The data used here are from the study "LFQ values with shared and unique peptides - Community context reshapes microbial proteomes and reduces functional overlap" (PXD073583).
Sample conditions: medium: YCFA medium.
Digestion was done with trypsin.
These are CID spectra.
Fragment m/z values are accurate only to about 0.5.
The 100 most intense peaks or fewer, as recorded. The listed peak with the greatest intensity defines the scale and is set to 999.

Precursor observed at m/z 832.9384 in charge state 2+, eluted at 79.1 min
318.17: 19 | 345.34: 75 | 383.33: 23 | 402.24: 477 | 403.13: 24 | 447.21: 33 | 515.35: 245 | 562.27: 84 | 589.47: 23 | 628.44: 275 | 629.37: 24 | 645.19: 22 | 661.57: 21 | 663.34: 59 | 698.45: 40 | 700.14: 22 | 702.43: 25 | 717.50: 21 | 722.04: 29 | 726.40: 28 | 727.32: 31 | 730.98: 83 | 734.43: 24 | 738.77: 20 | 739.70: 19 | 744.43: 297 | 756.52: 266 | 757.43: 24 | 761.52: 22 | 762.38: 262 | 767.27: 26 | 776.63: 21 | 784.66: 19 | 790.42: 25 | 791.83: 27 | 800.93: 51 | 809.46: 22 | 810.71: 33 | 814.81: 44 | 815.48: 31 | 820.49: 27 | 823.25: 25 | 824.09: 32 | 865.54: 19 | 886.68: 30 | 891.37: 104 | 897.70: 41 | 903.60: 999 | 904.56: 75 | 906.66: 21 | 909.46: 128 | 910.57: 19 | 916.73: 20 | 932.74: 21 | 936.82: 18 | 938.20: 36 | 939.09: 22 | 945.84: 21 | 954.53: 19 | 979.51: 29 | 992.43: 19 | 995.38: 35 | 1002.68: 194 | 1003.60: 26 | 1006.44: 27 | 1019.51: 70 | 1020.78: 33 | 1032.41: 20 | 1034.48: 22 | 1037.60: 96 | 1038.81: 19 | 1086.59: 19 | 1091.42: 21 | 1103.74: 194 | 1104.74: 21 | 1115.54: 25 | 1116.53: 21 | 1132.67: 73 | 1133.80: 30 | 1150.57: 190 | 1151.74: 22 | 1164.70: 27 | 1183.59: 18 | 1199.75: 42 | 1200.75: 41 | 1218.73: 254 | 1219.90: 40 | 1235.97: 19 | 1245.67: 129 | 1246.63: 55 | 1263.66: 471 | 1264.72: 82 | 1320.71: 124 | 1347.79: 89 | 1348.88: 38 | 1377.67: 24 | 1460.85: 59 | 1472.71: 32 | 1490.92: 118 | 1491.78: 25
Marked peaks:
- 345.34: y3
- 402.24: y4
- 515.35: y5
- 628.44: y6
- 756.52: y7
- 903.60: y8
- 1002.68: y9
- 1103.74: y10
- 1218.73: y11
- 1347.79: y12
- 1460.85: y13
- 730.98: y13²⁺
- 318.17: b3
- 447.21: b4
- 562.27: b5
- 663.34: b6
- 762.38: b7
- 909.46: b8
- 1037.60: b9
- 1150.57: b10
- 1263.66: b11
- 1320.71: b12
- 1377.67: b13
- 1490.92: b14
- 744.43: b7-H2O
- 891.37: b8-H2O
- 1019.51: b9-H2O
- 1132.67: b10-H2O
- 1245.67: b11-H2O
- 1472.71: b14-H2O
- 734.43: a7
- 403.13: y4 13C
- 629.37: y6 13C
- 757.43: y7 13C
- 904.56: y8 13C
- 910.57: b8 13C
- 1003.60: y9 13C
- 1104.74: y10 13C
- 1133.80: b10-H2O 13C
- 1151.74: b10 13C
- 1219.90: y11 13C
- 1264.72: b11 13C
- 1348.88: y12 13C
- 1491.78: b14 13C
Possible sequences: {"GM(ox)LEDTVFQLIGGLR": 0.99}
Modified residues: oxidation on M2
Formula: C73H121N19O23S
Calculated monoisotopic mass: 1663.8603 Da
Precursor mass error: +1.1 ppm
Stretches of unproven order: G1-M2